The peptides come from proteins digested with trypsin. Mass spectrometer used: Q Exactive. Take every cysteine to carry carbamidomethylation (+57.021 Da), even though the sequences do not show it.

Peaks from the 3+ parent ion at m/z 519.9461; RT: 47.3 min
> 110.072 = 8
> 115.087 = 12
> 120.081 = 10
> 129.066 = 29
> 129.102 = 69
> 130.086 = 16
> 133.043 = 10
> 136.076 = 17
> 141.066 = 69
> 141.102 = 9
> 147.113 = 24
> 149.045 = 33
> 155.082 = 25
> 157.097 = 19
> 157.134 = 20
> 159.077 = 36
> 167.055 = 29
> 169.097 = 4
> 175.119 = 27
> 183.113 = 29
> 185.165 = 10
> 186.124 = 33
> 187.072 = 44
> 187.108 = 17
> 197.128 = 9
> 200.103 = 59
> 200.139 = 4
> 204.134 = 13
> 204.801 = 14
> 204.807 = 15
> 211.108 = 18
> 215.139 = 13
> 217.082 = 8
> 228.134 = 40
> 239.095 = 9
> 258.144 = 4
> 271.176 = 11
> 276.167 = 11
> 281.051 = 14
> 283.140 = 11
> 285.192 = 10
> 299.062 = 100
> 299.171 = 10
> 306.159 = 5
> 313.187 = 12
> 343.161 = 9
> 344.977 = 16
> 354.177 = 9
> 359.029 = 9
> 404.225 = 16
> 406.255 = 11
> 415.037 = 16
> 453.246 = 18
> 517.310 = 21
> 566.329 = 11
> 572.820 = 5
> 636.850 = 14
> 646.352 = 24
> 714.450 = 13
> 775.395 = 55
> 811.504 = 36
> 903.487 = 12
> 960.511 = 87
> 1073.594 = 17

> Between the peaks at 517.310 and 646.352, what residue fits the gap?
The gap is 129.042, which matches glutamate (E), residue mass 129.043.

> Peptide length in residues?
Residues: 15.

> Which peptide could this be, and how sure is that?
ADVGAALGKEEIQTR
Conf.: near certain

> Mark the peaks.
ion	m/z
a2	159.077
y1	175.119
b2	187.072
int(GAA)	200.103
int(VGA)	228.134
a3	258.144
y2	276.167
int(VGAA)	299.171
int(GAAL)	313.187
b4	343.161
y3	404.225
y4	517.310
y10^2	572.820
y12^2	636.850
y5	646.352
y6	775.395
y7	903.487
y8	960.511
y9	1073.594

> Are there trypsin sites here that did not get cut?
Yes; the enzyme missed 1, after K9.

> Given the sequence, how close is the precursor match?
The deviation from the calculated m/z of 519.9459 is +0.4 ppm.

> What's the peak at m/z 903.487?
m/z 903.487 corresponds to y7, i.e. the last 7 residues (KEEIQTR), charge 1+.

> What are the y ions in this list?
y1, y2, y3, y4, y5, y6, y7, y8, y9, y10 and y12.